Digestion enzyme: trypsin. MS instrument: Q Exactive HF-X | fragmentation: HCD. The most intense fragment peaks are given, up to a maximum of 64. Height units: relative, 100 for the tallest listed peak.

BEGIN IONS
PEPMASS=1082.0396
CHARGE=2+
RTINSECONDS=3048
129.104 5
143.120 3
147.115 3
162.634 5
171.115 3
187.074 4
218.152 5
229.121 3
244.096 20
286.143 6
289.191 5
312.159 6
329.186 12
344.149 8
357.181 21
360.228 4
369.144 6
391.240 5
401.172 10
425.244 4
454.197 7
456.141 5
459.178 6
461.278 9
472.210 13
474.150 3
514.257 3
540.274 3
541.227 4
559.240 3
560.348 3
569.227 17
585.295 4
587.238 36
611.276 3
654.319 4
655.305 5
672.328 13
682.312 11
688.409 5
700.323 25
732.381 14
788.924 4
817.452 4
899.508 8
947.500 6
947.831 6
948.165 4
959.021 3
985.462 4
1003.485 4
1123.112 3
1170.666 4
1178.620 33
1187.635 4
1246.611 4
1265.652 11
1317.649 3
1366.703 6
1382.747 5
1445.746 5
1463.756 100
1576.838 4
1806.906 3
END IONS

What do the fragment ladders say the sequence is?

A neutral mass of 2162.065 Da follows from the precursor at m/z 1082.0396 with charge 2+.

y series | from C-terminus | start H2O + H+ (19.018):
y1 147.115: +128.097 = K
y2 218.152: +71.037 = A
y3 289.191: +71.039 = A
y4 360.228: +71.037 = A
y5 461.278: +101.050 = T
y6 560.348: +99.070 = V
y7 688.409: +128.061 = Q
y8 817.452: +129.043 = E
y 1178.620: +361.168 = residues not identified by this step
y 1265.652: +87.032 = S
y 1366.703: +101.051 = T
y 1463.756: +97.053 = P
y 1576.838: +113.082 = L/I
y 1806.906: +230.068 = a gap consistent with D + D
From the final y ion to the whole peptide (MH+): 356.17 = residues not identified by this step

The b ladder begins at 1.007 (a proton) and is read from the N-terminus:
b 187.074: +186.067 = a gap, perhaps W, or A + D, or E + G
b 244.096: +57.022 = G
b 357.181: +113.085 = L/I
b 472.210: +115.029 = D
b 587.238: +115.028 = D
b 700.323: +113.085 = L/I
b 985.462: +285.139 = a gap, perhaps E + R, or V + W

From these steps alone: <186.067>GLDDLPTS<361.168>EQVTAAAK. Each L may be isoleucine.

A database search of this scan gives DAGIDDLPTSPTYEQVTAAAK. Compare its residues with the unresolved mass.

DA accounts for the 186.067 gap (calc. 186.064).
PTY accounts for the 361.168 gap (calc. 361.164).
Peptide mass: 2162.038 Da (calculated).

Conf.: firm
Labelled peaks:
y1-H2O	129.104
GI-CO internal	143.120
y1	147.115
GI internal	171.115
b2	187.074
y2	218.152
ID internal	229.121
b3	244.096
GID internal	286.143
y3	289.191
a4	329.186
IDD internal	344.149
b4	357.181
y4	360.228
GIDD internal	401.172
b5-H2O	454.197
y5	461.278
b5	472.210
a6	559.240
y6	560.348
b6-H2O	569.227
b6	587.238
a7	672.328
b7-H2O	682.312
y7	688.409
b7	700.323
y14++	732.381
y15++	788.924
y8	817.452
b10	985.462
y11	1178.620
y12	1265.652
y13	1366.703
y14-H2O	1445.746
y14	1463.756
y15	1576.838
y17	1806.906